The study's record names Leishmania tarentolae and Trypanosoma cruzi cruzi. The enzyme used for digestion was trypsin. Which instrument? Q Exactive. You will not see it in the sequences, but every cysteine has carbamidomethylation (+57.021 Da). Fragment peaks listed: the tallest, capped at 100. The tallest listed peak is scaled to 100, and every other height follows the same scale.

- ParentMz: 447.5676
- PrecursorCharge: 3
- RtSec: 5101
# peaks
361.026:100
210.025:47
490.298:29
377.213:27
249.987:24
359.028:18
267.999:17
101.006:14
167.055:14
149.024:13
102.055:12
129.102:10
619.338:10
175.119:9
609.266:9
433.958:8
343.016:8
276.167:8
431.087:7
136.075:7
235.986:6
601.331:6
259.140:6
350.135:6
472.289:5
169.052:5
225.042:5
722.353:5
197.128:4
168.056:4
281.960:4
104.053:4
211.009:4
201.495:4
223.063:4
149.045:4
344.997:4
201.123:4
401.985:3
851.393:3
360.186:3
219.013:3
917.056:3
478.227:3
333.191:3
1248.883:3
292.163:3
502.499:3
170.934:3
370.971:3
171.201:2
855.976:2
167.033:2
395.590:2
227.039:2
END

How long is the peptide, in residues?
It has 11 residues.

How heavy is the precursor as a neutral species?
1339.681 Da, the result of (m/z minus 1.00728) times 3.

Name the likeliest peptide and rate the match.
MKYADLELTTR (99%)

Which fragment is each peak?
175.12 -> y1 | 276.17 -> y2 | 377.21 -> y3 | 490.30 -> y4 | 619.34 -> y5 | 609.27 -> b5 | 722.35 -> b6 | 851.39 -> b7 | 259.14 -> y2-NH3 | 360.19 -> y3-NH3 | 472.29 -> y4-H2O | 601.33 -> y5-H2O | 350.14 -> int. YAD | 478.23 -> int. KYAD | 102.06 -> immonium E | 104.05 -> immonium M | 136.08 -> immonium Y

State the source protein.
Uncharacterized protein (C3747_104g17, A0A2V2WFY8, Trypanosoma cruzi), residues 10 to 20.